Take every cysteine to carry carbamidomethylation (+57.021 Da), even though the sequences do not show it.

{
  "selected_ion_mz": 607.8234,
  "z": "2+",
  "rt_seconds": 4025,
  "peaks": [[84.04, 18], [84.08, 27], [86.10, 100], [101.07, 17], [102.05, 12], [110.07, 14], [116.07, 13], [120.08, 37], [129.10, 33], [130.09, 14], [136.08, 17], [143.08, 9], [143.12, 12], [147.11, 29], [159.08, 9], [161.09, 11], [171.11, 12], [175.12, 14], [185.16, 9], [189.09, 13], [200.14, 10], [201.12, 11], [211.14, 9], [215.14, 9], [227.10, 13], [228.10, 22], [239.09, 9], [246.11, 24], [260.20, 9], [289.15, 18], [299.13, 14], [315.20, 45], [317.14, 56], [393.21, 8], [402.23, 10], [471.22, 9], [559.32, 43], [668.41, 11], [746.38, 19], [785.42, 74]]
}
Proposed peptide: STGAIPEPFPAK [99%]
Modified residues: none; Mass error: -1.7 ppm; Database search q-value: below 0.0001; Species: Sparus aurata; Measured neutral mass: 1213.632 Da
Fragment ions: 84.04 = imm(E-H2O), 84.08 = imm(K-NH3), 86.10 = imm(L/I), 102.05 = imm(E), 120.08 = imm(F), 129.10 = y1-H2O, 130.09 = y1-NH3, 147.11 = y1, 159.08 = internal TG, 161.09 = a2, 189.09 = b2, 200.14 = y2-H2O, 201.12 = y2-NH3, 211.14 = internal IP, 227.10 = internal PE, 228.10 = b3-H2O, 246.11 = b3, 289.15 = a4, 299.13 = b4-H2O, 315.20 = y3, 317.14 = b4, 393.21 = y7(2+), 471.22 = internal PEPF, 559.32 = y5, 785.42 = y7

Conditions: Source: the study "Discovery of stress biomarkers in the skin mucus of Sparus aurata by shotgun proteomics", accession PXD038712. The sample derives from Sparus aurata. Recorded for this sample: material: skin mucus; treatment: hypoxia. Proteins were subjected to digestion with trypsin. Spectra were acquired on Q Exactive.